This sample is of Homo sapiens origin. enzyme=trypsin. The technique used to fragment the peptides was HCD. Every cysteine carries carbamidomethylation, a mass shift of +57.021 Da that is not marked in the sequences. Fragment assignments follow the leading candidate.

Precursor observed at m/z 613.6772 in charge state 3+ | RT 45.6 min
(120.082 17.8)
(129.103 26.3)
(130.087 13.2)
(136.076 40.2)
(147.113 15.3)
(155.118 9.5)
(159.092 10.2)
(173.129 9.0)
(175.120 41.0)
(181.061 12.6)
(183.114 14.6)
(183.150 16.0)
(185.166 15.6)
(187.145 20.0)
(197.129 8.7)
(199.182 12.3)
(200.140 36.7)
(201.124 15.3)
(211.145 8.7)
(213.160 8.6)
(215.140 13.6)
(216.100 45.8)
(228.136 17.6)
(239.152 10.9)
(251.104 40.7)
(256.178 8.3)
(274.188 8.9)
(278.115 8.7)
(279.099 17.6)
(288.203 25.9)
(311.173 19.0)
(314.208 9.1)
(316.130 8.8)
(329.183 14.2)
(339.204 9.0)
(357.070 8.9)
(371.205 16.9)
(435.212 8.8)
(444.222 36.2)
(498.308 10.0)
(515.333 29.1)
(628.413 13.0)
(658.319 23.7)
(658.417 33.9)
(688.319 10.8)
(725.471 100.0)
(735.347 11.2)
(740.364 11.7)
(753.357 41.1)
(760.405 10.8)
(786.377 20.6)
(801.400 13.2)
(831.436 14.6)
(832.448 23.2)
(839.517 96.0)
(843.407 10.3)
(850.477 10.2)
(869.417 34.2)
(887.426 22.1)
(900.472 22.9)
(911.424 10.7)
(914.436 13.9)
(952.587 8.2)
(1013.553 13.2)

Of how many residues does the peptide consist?
Its length is 16 residues.

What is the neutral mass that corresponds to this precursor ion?
M = (m/z − 1.00728) × 3 = 1838.010 Da.

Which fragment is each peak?
y1 +R (175.120), y2 +V (274.188), y4 +QI (515.333), y5 +I (628.413), y6 +P (725.471), y7 +N (839.517), b2 +VR (256.178), b3 +D (371.205), b6 +GTE (658.319), b7 +Q (786.377), b8 +T (887.426), b8++ (444.222), y4-NH3 (498.308), b2-NH3 (239.152), b8-H2O (869.417), b8-H2O++ (435.212), int TIN-H2O (311.173), int TIN (329.183), int PIQ (339.204)

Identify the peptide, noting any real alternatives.
VRDGTEQTINPIQIVR (0.99)

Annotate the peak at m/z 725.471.
Identity of m/z 725.471: y6 - the last 6 residues (PIQIVR), charge 1+.

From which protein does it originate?
Probable inactive serine protease 37 (PRSS37, A4D1T9), residues 72 to 87.